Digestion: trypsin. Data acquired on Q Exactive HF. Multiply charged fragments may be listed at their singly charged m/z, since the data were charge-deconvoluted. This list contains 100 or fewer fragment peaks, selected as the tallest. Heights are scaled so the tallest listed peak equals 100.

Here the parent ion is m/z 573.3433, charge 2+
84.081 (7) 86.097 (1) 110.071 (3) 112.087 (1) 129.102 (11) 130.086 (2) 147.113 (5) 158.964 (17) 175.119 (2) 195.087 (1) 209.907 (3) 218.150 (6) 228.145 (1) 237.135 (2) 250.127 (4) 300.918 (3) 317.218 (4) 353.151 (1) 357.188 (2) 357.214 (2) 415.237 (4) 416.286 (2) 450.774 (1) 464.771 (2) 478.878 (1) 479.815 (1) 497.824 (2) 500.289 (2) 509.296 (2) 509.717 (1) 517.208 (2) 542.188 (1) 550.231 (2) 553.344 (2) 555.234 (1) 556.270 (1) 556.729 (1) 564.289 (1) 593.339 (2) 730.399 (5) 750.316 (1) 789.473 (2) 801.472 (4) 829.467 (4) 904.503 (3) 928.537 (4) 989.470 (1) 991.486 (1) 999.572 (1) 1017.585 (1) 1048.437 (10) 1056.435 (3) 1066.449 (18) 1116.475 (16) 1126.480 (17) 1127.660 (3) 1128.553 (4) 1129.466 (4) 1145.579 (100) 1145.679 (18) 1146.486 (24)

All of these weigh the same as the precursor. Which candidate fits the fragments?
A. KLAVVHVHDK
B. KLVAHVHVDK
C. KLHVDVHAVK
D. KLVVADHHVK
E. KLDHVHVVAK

E

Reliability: very strong
Assignments: {"p": 1145.679, "y1-H2O": 129.102, "imm K-NH3": 84.081, "y2": 218.150, "b6": 730.399, "y1": 147.113, "b8": 928.537, "y3": 317.218, "b7": 829.467, "b7^2+": 415.237, "a7": 801.472, "y8": 904.503, "imm H": 110.071, "y7": 789.473, "b6-NH3^2+": 357.188, "b9^2+": 500.289, "b8^2+": 464.771, "b3": 357.214, "y5": 553.344, "y9^2+": 509.296, "y1-NH3": 130.086, "y4": 416.286, "b5": 593.339, "b9": 999.572, "y9": 1017.585, "imm L/I": 86.097}